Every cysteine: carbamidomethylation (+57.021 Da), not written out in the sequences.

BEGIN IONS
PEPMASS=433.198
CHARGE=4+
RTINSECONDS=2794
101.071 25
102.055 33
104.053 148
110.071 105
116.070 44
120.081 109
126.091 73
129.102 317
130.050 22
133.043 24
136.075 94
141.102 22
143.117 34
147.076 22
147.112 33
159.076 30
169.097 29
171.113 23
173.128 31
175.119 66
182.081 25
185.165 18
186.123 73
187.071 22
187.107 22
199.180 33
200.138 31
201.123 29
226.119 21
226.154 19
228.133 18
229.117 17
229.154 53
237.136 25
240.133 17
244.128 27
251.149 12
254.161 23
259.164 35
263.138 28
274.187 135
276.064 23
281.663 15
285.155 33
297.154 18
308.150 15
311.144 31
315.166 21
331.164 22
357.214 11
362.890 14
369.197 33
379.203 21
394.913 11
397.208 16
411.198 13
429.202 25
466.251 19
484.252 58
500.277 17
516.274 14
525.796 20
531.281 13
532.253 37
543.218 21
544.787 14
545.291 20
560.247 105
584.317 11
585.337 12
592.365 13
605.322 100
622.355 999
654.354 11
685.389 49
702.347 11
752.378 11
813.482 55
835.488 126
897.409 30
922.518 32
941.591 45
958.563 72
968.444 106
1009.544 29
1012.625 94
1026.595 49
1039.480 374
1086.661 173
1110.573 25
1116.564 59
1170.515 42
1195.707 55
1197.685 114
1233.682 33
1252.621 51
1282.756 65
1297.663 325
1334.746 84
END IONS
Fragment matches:
175.12 → y1
369.20 → y3
622.36 → y5
897.41 → y7
968.44 → y8
1039.48 → y9
1170.52 → y10
187.07 → b2
315.17 → b3
429.20 → b4
560.25 → b5
605.32 → y5-NH3
297.15 → b3-H2O
411.20 → b4-H2O
543.22 → b5-NH3
159.08 → a2
532.25 → a5
104.05 → immonium M
110.07 → immonium H
133.04 → immonium C(cam)
Suggested sequence: DAKNMMAACDPRHGR
Confidence: 99%
Not ruled out: none found
Elemental formula: C67H112N26O22S3; Calculated mass: 1728.7607 Da

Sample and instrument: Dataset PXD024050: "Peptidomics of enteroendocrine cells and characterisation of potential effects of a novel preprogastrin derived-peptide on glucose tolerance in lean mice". Organism: Mus musculus. No protease was added before measurement. Instrument = Q Exactive.